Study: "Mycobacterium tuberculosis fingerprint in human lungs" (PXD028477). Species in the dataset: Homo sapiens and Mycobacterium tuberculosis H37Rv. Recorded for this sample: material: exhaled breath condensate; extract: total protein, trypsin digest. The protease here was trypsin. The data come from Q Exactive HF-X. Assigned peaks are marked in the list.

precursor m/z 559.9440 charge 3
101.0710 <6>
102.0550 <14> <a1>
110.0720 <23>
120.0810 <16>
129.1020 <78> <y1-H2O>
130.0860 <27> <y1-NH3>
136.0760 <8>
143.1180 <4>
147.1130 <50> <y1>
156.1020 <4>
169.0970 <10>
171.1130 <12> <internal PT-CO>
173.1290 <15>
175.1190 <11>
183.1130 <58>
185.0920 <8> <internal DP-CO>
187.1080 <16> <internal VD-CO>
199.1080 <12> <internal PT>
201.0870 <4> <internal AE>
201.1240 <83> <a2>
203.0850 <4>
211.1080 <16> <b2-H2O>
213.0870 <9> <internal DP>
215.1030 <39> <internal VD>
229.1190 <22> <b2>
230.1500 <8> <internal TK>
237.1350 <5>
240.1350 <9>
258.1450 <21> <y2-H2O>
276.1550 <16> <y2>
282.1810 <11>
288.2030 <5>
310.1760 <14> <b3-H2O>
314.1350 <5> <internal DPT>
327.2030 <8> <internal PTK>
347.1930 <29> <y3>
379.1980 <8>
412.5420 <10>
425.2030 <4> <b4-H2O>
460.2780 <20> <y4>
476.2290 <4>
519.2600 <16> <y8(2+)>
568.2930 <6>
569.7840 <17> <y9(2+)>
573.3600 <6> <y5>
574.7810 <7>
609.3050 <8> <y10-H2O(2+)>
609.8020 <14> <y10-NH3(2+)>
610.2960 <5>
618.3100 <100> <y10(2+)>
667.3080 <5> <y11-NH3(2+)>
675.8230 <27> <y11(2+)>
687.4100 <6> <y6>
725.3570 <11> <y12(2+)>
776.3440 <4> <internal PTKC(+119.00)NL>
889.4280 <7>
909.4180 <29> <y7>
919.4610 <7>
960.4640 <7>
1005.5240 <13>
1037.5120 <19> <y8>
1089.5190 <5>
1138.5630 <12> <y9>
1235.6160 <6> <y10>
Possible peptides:
1. EVVDPTKC(+119.00)NLLAEK, 0.90
Modified residues: cysteinylation on C8
Chemical formula: C70H120N18O25S2
Error: -0.7 ppm
Cleavages seen: 12 of 13
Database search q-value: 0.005
Protein match: Alpha-2-HS-glycoprotein (AHSG, P12763)
Residues: 212-225
Species: Bos taurus
Order taken from the database: E1-V2